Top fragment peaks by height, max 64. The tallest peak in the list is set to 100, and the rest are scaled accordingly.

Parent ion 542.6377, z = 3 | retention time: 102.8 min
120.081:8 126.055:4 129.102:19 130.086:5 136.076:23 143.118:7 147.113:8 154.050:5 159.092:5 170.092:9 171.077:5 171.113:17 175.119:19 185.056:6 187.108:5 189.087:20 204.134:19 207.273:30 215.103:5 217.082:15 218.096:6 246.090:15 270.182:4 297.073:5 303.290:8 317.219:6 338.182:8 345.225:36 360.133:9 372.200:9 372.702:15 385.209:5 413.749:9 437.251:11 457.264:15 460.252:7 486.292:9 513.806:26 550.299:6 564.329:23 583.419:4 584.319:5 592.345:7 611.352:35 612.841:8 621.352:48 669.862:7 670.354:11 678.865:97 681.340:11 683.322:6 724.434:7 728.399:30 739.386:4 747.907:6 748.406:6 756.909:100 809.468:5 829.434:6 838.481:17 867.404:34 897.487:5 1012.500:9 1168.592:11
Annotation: a_2 = 143.12 | b_2 = 171.11 | y_1 = 175.12 | internal VD-CO = 187.11 | internal VD = 215.10 | b_3 = 270.18 | y_3 = 345.23 | b_4 = 385.21 | y_7++ = 413.75 | y_8++ = 457.26 | y_4 = 460.25 | y_9++ = 513.81 | y_10++ = 564.33 | y_11-NH3++ = 612.84 | y_11++ = 621.35 | y_12-NH3++ = 670.35 | y_12++ = 678.87 | y_13++ = 728.40 | y_14-H2O++ = 747.91 | y_14-H2O++ isotope = 748.41 | y_14++ = 756.91 | y_7-NH3 = 809.47
Peptide: LGVDNTLSPIRN(deam)GLR
How sure: very strong
PTMs: deamidation on N12; Error: +1.0 ppm; Intensity explained: 52%; Bonds covered: 11 of 14; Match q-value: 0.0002; From protein: Origin recognition complex subunit 1 (Orc1, Q9Z1N2); Location: 325-339; Species: Mus musculus; Neutral mass: 1624.891 Da

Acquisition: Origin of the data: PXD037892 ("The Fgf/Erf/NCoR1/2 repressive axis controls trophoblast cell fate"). The origin of the sample is Mus musculus. Sample details: strain: TSGFP trophoblast stem cell line; material: trophoblast stem cells; genotype: Tbl1x-3xFlag overexpression; treatment: PD0325901; dose: 3 µM; extract: anti-FLAG co-immunoprecipitation of nuclear extract, on-bead digest; method: Q Exactive HF. The protease here was trypsin. Fragmentation was done with HCD.